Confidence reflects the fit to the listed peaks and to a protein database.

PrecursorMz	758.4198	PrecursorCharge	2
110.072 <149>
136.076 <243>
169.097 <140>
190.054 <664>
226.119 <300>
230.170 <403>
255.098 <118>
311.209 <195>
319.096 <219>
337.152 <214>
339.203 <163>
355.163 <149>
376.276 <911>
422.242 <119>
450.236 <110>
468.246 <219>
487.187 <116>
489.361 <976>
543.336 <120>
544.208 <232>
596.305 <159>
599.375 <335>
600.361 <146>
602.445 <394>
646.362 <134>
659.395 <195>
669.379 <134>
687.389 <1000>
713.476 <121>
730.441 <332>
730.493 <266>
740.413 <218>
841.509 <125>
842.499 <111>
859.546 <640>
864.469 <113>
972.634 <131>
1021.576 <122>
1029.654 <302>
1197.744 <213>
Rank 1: (+42.01)-M(+15.99)EPAGLEQILK(+229.16) (99%)
Theoretical neutral mass: 1514.8217 Da
Error: +2.2 ppm
Intensity explained: 63%
Backbone bonds with an ion: 8 of 10
Organism: Rattus norvegicus
Precursor neutral mass: 1514.825 Da
Residues the ladder does not order: P3-A4, E7-Q8
Peak identities: 489.361 = y2+; 376.276 = y1+; 190.054 = b1+; 859.546 = y5+; 230.170 = tag ion; 602.445 = y3+; 599.375 = y9++; 1029.654 = y7+; 226.119 = internal PAG; 544.208 = b5+; 468.246 = internal PAGLE; 319.096 = b2+; 1197.744 = y9+; 339.203 = internal PAGL; 596.305 = internal PAGLEQ; 355.163 = internal EPAG; 169.097 = internal PA; 972.634 = y6+; 713.476 = y4-NH3+; 255.098 = b2-CH4SO+; 487.187 = b4+

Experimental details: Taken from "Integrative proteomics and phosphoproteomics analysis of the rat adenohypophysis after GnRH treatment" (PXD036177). Origin (species): Rattus norvegicus. Recorded for this sample: material: adenohypophysis; multiplexed conditions: negative control and GnRH (gonadorelin) treated. Cleavage enzyme: trypsin. The instrument was Q Exactive HF, and the fragmentation method was HCD.